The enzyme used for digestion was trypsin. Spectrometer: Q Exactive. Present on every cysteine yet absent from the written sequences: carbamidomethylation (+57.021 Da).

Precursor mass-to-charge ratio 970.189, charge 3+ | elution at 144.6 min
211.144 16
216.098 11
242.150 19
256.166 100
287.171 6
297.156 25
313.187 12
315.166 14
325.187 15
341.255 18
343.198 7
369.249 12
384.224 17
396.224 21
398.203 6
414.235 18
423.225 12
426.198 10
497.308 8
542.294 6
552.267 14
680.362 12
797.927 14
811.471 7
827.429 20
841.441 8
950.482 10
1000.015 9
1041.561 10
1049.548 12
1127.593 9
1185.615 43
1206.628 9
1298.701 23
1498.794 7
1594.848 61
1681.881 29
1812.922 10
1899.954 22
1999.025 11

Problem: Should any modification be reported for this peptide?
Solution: None.

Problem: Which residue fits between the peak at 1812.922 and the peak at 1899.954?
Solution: The gap equals 87.032 and corresponds to serine (S), which has a residue mass of 87.032.

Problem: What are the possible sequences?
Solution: IAALQSAGVVVSMSPAQLGSTIFKEFEK (prob. 0.99)

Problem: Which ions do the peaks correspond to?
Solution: 216.098 (int. QS), 242.150 (int. LQ), 256.166 (b3), 297.156 (int. PAQ), 313.187 (int. ALQ), 315.166 (int. SAGV), 341.255 (a4), 369.249 (b4), 384.224 (int. AALQ), 423.225 (y3), 497.308 (b5), 552.267 (y4), 680.362 (y5), 797.927 (y14^2), 811.471 (b9), 827.429 (y6), 841.441 (y15^2), 950.482 (y17^2), 1000.015 (y18^2), 1041.561 (y8), 1049.548 (y19^2), 1127.593 (y21^2), 1185.615 (y10), 1206.628 (y23^2), 1298.701 (y11), 1594.848 (y14), 1681.881 (y15), 1812.922 (y16), 1899.954 (y17), 1999.025 (y18)

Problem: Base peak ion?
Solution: m/z: 256.166 | Ion: b3 | Description: the first 3 residues (IAA), charge 1+

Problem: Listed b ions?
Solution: b3, b4, b5 and b9.

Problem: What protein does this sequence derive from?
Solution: Succinate--CoA ligase [ADP/GDP-forming] subunit alpha, mitochondrial (SUCLG1, A0A8C4J0E8), residues 293 to 320.

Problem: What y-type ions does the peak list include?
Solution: y3, y4, y5, y6, y8, y10, y11, y14, y15, y16, y17, y18, y19, y21 and y23.